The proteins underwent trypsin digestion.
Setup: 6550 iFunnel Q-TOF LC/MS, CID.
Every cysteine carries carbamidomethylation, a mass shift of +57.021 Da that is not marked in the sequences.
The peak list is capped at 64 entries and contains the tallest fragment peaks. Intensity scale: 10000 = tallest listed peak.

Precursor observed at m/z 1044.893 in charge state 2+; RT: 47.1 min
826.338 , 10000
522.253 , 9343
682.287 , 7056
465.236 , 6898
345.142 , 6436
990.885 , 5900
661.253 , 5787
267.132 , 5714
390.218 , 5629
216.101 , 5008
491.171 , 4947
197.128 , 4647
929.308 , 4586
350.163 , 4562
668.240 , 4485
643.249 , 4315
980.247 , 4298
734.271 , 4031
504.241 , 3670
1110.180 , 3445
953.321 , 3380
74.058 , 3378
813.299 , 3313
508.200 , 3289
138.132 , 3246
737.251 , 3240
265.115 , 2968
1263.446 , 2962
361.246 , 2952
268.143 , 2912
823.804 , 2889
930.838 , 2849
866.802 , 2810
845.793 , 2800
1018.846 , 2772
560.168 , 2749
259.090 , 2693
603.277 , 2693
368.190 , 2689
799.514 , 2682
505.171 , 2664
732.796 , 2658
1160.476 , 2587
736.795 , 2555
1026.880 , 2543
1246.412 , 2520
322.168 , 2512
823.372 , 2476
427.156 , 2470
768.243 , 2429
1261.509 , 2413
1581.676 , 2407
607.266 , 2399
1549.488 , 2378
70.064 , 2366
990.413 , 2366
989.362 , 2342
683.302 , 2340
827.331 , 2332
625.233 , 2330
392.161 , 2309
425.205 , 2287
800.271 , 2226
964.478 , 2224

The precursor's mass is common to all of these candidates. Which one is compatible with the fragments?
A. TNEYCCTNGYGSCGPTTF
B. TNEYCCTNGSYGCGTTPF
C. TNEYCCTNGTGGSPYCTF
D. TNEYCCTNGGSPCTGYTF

Candidate A. Matched fragment ions of the b and y series: 13 for A, 10 for B, 8 for C and 8 for D.

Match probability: 0.99
Ions assigned: {"y8+": 826.338, "y5+": 522.253, "y6+": 682.287, "y4+": 465.236, "b3+": 345.142, "y2+": 267.132, "b2+": 216.101, "b4-NH3+": 491.171, "b7+": 929.308, "b5+": 668.240, "y5-H2O+": 504.241, "b4+": 508.200, "b10+": 1263.446, "y11+": 1160.476, "b10-NH3+": 1246.412, "y12+": 1261.509, "b13-H2O+": 1549.488, "imm P": 70.064}